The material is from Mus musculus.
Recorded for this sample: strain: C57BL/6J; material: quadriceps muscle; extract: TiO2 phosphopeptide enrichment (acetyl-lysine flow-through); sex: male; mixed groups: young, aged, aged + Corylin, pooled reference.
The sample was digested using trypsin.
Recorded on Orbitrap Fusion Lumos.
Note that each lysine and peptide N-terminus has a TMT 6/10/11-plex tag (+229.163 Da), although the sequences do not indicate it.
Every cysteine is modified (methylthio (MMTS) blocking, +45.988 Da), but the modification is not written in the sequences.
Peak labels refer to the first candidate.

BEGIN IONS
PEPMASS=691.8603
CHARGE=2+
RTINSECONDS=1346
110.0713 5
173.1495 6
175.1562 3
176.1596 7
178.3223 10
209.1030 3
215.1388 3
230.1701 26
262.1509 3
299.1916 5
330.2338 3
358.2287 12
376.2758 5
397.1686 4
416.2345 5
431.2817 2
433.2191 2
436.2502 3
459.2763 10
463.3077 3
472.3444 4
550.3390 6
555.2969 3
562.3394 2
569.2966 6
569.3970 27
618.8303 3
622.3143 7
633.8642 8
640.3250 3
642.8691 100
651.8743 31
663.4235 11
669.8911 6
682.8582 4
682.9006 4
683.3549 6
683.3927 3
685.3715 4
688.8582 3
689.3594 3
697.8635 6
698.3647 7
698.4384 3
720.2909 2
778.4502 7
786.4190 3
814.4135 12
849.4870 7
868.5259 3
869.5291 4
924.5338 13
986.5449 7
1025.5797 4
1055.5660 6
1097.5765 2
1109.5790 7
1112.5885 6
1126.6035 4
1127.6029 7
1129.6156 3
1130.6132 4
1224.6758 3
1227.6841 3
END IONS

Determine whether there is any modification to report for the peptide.
Yep: phosphorylation on S1.

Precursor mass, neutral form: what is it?
By the relation M = (m/z − 1.00728) × 2, M is 1381.706 Da.

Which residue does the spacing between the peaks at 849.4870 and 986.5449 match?
A gap of 137.0579 fits histidine (H), residue mass 137.0589.

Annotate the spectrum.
[(376.2758, "y1+"), (463.3077, "y2+"), (550.3390, "y3+"), (663.4235, "y4+"), (778.4502, "y5+"), (849.4870, "y6+"), (986.5449, "y7+"), (397.1686, "b1+"), (720.2909, "b4+"), (436.2502, "b2-H3PO4+"), (622.3143, "b4-H3PO4+"), (642.8691, "prec-H3PO4++"), (682.8582, "prec-H2O++"), (110.0713, "Imm-H"), (230.1701, "cleaved tag"), (683.3549, "prec-H2O++ isotope")]

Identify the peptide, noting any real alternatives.
1. S[+79.9663]HADLSSK	almost certain